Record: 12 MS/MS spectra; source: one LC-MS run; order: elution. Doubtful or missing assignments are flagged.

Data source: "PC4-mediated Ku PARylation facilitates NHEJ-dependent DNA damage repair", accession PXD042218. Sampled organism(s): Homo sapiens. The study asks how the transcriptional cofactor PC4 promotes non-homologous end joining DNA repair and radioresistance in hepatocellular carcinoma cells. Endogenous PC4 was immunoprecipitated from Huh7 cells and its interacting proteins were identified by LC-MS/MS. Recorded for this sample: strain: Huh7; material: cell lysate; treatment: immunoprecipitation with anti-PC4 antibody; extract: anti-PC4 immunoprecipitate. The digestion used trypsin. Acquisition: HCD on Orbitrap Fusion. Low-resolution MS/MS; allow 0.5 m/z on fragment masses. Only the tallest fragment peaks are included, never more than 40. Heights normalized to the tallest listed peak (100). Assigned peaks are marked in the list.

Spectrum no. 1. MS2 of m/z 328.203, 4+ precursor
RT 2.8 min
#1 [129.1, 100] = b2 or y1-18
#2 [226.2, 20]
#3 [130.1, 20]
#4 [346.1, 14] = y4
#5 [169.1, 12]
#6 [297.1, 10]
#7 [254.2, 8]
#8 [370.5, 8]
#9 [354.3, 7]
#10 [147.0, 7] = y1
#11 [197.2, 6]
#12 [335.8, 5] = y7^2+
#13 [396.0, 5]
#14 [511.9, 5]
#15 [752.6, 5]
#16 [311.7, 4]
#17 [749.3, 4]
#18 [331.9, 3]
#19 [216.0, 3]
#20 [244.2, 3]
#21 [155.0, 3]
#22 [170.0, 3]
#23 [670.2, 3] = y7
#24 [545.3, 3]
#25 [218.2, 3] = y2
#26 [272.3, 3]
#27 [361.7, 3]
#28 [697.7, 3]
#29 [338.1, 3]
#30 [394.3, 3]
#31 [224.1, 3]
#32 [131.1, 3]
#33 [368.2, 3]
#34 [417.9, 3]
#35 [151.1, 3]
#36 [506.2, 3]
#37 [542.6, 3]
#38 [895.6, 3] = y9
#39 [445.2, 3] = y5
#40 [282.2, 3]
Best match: AGGTKPKKPVGAAK
Reliability: 99%
Not ruled out: none
Calculated monoisotopic mass: 1308.7878 Da
Bond coverage: 6 of 13
Protein's organism: Homo sapiens
Order taken from the database: A1-K5, P6-K7, K8-P9, G11-A12

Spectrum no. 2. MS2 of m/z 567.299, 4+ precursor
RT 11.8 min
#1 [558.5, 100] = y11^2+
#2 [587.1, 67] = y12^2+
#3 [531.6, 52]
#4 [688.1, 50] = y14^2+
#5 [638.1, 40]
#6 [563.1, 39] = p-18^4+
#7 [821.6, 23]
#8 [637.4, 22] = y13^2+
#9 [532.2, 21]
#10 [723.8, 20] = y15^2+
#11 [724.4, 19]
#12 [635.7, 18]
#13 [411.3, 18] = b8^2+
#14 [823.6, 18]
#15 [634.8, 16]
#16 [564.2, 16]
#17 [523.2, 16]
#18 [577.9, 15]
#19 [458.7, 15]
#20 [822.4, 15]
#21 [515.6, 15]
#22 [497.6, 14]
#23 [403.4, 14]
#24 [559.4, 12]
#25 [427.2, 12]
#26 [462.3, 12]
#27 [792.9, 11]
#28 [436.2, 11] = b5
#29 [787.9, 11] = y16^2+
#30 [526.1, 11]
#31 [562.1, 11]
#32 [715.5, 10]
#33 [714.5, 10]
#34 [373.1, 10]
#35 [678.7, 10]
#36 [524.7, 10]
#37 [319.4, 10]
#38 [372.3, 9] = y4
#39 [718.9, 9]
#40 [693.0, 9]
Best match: AGVHAQQEATTGPGAHRPKGPAK
Reliability: 90%
Not ruled out: none
Calculated monoisotopic mass: 2265.1727 Da
Bond coverage: 8 of 22
Protein's organism: Homo sapiens
Order taken from the database: A1-A5, P13-K19, G20-K23

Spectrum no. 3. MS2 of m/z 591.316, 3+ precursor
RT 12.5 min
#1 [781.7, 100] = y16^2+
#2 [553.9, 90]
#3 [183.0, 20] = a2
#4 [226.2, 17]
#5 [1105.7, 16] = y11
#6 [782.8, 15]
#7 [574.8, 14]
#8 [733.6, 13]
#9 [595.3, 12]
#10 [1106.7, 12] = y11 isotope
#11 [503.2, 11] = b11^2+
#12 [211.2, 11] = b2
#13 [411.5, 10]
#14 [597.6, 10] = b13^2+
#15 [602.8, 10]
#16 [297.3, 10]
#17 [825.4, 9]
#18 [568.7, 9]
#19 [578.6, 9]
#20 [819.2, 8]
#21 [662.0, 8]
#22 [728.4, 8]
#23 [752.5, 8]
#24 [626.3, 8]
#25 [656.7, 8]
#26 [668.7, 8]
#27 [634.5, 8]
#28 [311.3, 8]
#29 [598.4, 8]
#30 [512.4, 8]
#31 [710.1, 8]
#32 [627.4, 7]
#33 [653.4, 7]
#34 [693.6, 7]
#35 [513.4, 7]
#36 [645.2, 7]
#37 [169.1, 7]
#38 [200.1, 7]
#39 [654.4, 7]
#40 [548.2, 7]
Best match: LPPSGSKPVAASTC(cam)SGKK
Reliability: 60%
Not ruled out: none

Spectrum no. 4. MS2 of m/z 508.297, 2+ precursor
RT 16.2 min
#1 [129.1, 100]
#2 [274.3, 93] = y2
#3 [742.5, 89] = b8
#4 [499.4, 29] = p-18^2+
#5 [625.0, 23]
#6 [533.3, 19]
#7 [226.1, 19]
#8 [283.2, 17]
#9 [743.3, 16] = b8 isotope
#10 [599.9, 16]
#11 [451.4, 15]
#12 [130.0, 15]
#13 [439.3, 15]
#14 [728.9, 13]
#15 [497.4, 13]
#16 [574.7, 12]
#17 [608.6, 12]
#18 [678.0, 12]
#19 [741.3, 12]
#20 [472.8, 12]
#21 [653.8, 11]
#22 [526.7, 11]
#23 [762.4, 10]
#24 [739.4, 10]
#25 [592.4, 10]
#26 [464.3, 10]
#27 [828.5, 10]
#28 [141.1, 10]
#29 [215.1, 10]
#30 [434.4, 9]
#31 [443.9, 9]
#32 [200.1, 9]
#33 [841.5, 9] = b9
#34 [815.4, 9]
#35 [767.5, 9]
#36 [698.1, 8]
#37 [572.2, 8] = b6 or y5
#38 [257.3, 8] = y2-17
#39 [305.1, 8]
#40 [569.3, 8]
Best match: (ac)-SGASVKVAVR
Reliability: 45%
Not ruled out: KALEEAAKR - 5%

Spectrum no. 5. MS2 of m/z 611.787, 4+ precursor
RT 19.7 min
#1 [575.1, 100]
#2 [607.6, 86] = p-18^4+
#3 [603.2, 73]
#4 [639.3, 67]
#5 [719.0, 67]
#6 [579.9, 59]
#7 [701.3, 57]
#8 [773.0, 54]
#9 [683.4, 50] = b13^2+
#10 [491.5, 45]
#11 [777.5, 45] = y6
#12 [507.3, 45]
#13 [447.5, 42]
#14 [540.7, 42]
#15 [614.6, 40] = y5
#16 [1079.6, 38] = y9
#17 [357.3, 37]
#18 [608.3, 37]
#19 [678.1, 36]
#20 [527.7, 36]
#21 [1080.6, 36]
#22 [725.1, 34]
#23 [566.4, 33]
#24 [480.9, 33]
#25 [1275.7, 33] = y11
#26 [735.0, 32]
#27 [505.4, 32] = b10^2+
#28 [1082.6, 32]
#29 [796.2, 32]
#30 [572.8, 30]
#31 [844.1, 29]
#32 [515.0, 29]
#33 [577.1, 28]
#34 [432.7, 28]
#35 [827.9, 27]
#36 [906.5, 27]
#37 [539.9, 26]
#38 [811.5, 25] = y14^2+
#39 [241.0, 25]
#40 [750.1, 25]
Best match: LKESGHGNSVC(cam)PVTSNYHSSQR
Reliability: 90%
Not ruled out: none
Calculated monoisotopic mass: 2443.1299 Da
Bond coverage: 6 of 21
Protein's organism: Homo sapiens
Order taken from the database: L1-N8, S9-V10, P12-V13, T14-N16, H18-R22

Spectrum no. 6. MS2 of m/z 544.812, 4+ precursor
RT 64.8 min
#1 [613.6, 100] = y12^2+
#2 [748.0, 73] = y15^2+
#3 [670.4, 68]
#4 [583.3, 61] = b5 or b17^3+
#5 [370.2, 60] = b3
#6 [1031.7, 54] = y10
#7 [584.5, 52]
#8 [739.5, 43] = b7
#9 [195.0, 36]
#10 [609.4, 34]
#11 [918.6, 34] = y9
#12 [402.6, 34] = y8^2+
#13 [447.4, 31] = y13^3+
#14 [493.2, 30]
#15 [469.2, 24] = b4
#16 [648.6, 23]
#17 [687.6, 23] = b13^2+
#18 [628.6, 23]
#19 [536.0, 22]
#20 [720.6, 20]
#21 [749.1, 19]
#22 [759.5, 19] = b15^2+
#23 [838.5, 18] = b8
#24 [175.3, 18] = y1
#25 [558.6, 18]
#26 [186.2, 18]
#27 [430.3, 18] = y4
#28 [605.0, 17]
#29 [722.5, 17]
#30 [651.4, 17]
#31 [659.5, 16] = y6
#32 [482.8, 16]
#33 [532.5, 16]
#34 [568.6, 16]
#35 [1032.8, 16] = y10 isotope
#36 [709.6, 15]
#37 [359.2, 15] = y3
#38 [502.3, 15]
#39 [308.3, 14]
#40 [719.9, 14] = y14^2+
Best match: RVNVNVGVLGHIDSGKTALAR
Reliability: 99%
Not ruled out: none
Calculated monoisotopic mass: 2175.2236 Da
Bond coverage: 13 of 20
Protein's organism: Homo sapiens
Order taken from the database: R1-N3, N5-V6, G10-H11, S14-G15, K16-T17, L19-A20

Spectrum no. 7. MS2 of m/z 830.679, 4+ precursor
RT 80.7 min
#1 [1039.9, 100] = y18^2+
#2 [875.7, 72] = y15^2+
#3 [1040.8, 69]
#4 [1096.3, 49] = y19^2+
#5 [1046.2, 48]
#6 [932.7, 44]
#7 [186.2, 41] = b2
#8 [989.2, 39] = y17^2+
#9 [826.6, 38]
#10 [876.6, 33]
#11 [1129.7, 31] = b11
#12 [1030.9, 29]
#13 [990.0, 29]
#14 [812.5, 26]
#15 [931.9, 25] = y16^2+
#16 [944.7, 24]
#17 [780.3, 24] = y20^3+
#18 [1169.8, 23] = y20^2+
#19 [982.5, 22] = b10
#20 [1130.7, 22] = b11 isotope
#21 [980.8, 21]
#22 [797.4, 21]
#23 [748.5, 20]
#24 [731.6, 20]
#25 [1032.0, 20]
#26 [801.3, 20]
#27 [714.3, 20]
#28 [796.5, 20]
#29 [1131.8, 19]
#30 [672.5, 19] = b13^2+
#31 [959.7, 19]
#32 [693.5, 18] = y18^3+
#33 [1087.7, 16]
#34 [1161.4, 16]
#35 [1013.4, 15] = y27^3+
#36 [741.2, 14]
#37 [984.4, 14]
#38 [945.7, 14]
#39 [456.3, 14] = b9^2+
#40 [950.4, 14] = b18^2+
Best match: GKPPDVSTEAFLTNLSIQSKQEETVESKEK
Reliability: 90%
Not ruled out: none
Calculated monoisotopic mass: 3318.6831 Da
Bond coverage: 10 of 29
Protein's organism: Homo sapiens
Order taken from the database: G1-K2, P4-E9, S16-Q18, S19-K30

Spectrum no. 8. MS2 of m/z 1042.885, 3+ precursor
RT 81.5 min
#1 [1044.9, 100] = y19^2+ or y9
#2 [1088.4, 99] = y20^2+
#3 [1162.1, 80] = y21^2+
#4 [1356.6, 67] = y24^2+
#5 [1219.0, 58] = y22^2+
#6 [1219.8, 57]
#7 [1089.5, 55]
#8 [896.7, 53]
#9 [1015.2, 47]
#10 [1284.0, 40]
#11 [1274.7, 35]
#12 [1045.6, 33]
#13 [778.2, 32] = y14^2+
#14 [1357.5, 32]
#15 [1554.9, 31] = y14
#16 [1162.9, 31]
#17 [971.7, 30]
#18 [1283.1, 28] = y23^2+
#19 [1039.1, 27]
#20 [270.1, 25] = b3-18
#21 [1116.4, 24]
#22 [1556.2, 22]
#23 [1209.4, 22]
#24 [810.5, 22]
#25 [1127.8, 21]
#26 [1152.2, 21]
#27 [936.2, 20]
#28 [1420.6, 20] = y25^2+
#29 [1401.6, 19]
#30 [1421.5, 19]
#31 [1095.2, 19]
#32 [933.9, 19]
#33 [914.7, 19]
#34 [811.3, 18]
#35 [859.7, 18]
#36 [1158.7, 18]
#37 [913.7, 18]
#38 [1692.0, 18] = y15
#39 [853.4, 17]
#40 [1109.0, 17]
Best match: TSVQFQNFSPTVVHPGDLQTQLAVQTKR
Reliability: 90%
Not ruled out: none
Calculated monoisotopic mass: 3125.6258 Da
Bond coverage: 8 of 27
Protein's organism: Homo sapiens
Order taken from the database: T1-V3, S9-V13, P15-R28

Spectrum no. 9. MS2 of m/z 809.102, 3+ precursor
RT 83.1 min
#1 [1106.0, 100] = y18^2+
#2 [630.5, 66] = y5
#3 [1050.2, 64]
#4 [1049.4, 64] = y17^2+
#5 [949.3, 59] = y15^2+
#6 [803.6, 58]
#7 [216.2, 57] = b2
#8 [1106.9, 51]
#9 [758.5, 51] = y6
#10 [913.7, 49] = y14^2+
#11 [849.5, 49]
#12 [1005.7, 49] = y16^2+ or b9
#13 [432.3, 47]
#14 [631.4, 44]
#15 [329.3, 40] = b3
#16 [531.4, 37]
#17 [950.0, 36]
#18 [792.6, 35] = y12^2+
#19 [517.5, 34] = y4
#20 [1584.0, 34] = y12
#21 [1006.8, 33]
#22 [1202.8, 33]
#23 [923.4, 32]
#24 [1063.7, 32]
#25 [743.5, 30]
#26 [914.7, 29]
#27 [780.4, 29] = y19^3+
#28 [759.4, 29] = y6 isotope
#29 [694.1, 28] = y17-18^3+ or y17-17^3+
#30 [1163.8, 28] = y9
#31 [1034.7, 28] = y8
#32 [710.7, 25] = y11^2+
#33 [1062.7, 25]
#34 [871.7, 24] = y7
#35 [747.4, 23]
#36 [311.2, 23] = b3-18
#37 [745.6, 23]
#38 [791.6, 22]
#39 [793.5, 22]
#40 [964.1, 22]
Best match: SKLSLAEIYEQEYIKLNQQK
Reliability: 99%
Not ruled out: none
Calculated monoisotopic mass: 2424.2900 Da
Bond coverage: 13 of 19
Protein's organism: Homo sapiens
Order taken from the database: S4-L5, E7-I8, E10-Q11, N17-K20

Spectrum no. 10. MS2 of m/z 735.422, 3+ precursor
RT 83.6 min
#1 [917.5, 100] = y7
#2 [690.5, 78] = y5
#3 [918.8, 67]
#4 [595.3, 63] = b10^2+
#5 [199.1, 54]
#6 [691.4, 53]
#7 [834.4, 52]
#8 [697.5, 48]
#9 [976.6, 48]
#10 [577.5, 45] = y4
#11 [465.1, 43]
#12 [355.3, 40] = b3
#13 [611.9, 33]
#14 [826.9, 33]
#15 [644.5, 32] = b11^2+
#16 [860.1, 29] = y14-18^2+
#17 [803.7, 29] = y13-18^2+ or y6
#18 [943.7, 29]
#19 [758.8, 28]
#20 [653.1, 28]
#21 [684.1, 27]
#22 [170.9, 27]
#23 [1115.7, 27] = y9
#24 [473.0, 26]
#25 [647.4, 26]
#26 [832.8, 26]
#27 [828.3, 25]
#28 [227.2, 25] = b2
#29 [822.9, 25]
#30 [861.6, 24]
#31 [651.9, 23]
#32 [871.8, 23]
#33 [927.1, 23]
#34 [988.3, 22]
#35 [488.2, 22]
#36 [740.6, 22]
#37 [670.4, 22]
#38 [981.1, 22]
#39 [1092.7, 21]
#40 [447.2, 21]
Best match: ILQLLKHENVVNLIEIC(cam)R
Reliability: 99%
Not ruled out: none
Calculated monoisotopic mass: 2203.2511 Da
Bond coverage: 7 of 17
Protein's organism: Homo sapiens
Order taken from the database: L4-N9, N12-L13, E15-R18

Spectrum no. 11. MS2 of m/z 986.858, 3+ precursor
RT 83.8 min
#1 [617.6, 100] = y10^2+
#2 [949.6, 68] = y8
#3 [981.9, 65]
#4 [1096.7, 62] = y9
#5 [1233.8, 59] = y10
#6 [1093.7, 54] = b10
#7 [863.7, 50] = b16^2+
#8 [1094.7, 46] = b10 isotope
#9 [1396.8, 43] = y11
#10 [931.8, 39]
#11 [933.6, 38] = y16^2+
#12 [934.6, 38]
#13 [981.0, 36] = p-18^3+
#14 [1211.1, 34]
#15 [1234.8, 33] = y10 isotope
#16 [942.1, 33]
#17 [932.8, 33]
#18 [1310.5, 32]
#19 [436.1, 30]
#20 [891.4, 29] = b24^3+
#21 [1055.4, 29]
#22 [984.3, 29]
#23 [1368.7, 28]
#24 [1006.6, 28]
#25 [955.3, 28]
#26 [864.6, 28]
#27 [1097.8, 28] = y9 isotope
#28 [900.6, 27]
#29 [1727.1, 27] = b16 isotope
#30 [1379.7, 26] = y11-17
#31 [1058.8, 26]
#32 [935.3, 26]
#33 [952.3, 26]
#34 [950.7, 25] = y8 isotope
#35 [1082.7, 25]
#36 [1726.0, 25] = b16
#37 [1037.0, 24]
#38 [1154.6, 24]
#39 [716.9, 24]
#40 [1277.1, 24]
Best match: LVQQAGRQPDSPTALYHFNASLYLLR
Reliability: 60%
Not ruled out: none

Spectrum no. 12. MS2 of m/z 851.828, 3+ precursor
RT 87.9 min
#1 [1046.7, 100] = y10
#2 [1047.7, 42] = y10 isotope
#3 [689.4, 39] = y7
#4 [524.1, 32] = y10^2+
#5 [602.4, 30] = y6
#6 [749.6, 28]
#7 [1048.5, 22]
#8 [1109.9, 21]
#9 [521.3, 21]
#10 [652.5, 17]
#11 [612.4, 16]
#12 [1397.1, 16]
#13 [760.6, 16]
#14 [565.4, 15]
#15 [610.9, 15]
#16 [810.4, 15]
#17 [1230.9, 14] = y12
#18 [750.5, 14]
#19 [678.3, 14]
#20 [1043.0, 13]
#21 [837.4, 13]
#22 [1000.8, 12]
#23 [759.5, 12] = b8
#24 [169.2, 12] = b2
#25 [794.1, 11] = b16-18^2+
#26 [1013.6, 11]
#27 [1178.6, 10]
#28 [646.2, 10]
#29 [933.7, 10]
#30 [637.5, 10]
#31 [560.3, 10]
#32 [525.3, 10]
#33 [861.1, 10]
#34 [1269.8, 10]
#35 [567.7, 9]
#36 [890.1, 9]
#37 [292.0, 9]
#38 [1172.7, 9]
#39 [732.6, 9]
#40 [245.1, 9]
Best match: APAPPLVLPPKELALPLFSPATASR
Reliability: 90%
Not ruled out: none
Calculated monoisotopic mass: 2552.4730 Da
Bond coverage: 6 of 24
Protein's organism: Homo sapiens
Order taken from the database: A1-P2, A3-L8, P9-L13, A14-L15, P16-F18, P20-R25